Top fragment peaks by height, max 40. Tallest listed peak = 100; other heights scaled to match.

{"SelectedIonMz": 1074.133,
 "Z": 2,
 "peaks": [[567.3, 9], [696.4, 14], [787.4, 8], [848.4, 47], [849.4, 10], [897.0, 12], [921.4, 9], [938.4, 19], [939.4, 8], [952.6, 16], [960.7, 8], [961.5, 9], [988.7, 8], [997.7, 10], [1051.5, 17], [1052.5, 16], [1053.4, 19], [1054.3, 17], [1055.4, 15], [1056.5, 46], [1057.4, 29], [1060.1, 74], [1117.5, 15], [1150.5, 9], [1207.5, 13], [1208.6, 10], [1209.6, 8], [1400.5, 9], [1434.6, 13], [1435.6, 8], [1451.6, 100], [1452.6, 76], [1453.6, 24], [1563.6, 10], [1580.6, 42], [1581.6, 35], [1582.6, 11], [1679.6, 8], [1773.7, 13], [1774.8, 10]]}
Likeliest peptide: LLQLVEPFGVISNHLILNK 99%
Modifications: none
Chemical formula: C101H167N25O26
Calculated mass: 2146.2514 Da
Matched intensity: 53%
Backbone bonds with an ion: 10 of 18
Protein: Matrin-3 (MATR3, P43243)
Termini: one end was not made by the enzyme
Order not fixed by the main ion series: P7-F8, S12-I16, L17-K19
Peak assignments:
1451.6	y13
1452.6	y13 13C
1580.6	y14
1581.6	y14 13C
938.4	y8
1051.5	y9
696.4	b6
1207.5	y11
1773.7	b16
1434.6	y13-17
897.0	y16^2+
1208.6	y11 13C
1563.6	y14-17
1774.8	b16 13C
921.4	y8-17
567.3	b5
1150.5	y10
1435.6	y13-17 13C
1679.6	y15
960.7	y17^2+
939.4	y8 13C

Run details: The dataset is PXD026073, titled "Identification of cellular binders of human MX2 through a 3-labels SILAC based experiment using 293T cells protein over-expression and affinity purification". The analysed material came from Homo sapiens. SILAC-labelled 293T cells transfected with tagged constructs; streptavidin affinity purification; pooled samples on SDS-PAGE, in-gel trypsin digestion; nanoLC C18 reversed phase, Orbitrap Velos Pro, data-dependent Top20 CID. The proteins had been digested by trypsin. Mass spectrometer used: LTQ Orbitrap Velos. Fragment tolerance: 0.5 m/z.